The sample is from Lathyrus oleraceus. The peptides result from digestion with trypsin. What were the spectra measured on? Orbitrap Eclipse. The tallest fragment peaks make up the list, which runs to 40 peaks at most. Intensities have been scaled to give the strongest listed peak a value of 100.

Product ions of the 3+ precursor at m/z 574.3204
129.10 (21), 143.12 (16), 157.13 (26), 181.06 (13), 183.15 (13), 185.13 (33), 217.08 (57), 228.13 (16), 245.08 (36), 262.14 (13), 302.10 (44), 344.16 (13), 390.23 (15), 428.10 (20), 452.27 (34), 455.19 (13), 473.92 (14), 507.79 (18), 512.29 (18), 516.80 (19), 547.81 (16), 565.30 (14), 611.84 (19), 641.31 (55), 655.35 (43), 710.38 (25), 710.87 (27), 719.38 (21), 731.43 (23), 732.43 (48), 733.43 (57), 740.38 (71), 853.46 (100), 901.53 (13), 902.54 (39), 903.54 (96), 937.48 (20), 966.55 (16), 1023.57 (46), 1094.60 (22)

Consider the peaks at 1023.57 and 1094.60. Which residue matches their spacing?
Taking the difference yields 71.03, in agreement with alanine (A), residue mass 71.04.

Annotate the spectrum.
157.13 a2 | 185.13 b2 | 228.13 int(VQ) | 344.16 int(QSGA) | 512.29 y10 2+ | 547.81 y11 2+ | 611.84 y13 2+ | 641.31 y6 | 655.35 y14 2+ | 710.38 y15-H2O 2+ | 710.87 y15-NH3 2+ | 719.38 y15 2+ | 740.38 y7 | 853.46 y8 | 966.55 y9 | 1023.57 y10 | 1094.60 y11

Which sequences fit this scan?
LAVQSGAAGIIVSNHGAR
Assignment confidence: confident

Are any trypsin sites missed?
No, none.

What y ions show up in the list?
y6, y7, y8, y9, y10, y11, y13, y14 and y15.